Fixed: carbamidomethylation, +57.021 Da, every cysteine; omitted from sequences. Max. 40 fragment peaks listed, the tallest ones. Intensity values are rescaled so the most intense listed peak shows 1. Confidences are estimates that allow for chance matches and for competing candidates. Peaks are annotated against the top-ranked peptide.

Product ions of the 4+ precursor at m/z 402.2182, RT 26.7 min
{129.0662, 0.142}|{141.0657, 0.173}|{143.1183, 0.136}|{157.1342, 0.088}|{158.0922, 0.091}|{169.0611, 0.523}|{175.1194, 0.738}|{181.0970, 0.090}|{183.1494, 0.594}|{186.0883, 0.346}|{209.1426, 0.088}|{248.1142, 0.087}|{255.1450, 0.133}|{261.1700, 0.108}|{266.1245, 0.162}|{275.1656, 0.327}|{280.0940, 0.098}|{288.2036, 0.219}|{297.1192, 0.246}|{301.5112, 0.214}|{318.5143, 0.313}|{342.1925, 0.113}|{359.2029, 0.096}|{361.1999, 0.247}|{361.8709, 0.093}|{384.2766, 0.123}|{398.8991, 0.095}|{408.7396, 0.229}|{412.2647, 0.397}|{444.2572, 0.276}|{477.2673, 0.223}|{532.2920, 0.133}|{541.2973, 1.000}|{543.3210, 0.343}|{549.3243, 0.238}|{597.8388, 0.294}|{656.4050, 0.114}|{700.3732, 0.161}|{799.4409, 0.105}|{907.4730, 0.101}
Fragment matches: 175.1194 y1, 359.2029 y6(2+), 408.7396 y7(2+), 477.2673 y8(2+), 318.5143 y8(3+), 342.1925 y9(3+), 541.2973 y10(2+), 361.1999 y10(3+), 597.8388 y11(2+), 398.8991 y11(3+), 158.0922 y1-NH3, 700.3732 y6-NH3, 799.4409 y7-NH3, 532.2920 y10-H2O(2+), 169.0611 b2-H2O, 297.1192 b3-H2O, 129.0662 int(GA), 186.0883 int(GQ), 266.1245 int(GAH)
Call: EGQPIGAHVTLRGDR
ID confidence: very strong
Molecular formula: C67H112N24O22
Monoisotopic mass: 1604.8383 Da
Precursor error: +3.4 ppm
Share of listed intensity explained: 57%
Cleavages seen: 7 of 14
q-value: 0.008
Taxon: Streptomyces peucetius

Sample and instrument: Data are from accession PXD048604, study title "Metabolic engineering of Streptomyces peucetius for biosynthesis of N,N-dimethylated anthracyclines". The sample is from Streptomyces peucetius subsp. caesius. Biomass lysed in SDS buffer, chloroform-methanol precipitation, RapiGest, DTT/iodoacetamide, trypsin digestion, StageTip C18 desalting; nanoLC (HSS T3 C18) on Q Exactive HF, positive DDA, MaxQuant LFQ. Proteins were cut into peptides with trypsin. Setup: Q Exactive HF, HCD.